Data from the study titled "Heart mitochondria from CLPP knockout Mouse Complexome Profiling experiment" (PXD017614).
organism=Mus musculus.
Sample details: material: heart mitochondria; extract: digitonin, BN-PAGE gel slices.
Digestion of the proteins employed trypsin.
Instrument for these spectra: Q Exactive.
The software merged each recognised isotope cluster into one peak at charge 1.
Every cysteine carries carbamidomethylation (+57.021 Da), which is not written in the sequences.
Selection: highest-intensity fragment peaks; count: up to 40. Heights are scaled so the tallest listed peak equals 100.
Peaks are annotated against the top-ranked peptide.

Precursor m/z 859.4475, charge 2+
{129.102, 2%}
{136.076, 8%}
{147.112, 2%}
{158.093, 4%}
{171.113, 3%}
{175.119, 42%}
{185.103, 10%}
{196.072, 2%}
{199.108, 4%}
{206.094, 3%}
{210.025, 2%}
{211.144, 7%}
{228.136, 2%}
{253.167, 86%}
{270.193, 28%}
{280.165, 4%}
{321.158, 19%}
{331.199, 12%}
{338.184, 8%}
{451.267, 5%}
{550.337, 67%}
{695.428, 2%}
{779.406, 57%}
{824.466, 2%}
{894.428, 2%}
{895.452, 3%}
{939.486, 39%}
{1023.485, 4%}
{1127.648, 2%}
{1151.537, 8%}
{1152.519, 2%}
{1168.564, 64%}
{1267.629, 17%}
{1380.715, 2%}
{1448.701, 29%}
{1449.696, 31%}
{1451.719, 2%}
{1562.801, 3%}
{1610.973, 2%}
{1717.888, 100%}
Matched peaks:
175.119 → y1
338.184 → y2
451.267 → y3
550.337 → y4
779.406 → y7
894.428 → y8
1023.485 → y9
1151.537 → y10
1448.701 → y13
270.193 → b2
695.428 → b6
824.466 → b7
939.486 → b8
1168.564 → b11
1267.629 → b12
1380.715 → b13
158.093 → y1-NH3
321.158 → y2-NH3
253.167 → b2-NH3
1717.888 → parent
171.113 → PT-CO internal
199.108 → PT internal
228.136 → VQ internal
136.076 → imm(Y)
1449.696 → y13 13C
Top candidate: IRPTVQEDGGDVIYR, 99%
PTMs: none | Formula: C74H120N22O25 | Calculated monoisotopic mass: 1716.8795 Da | Cleavages seen: 9 of 14 | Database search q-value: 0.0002 | Taxon: Mus musculus | Precursor neutral mass: 1716.880 Da | Order not fixed by the main ion series: I1-R2, P3-V5, G9-D11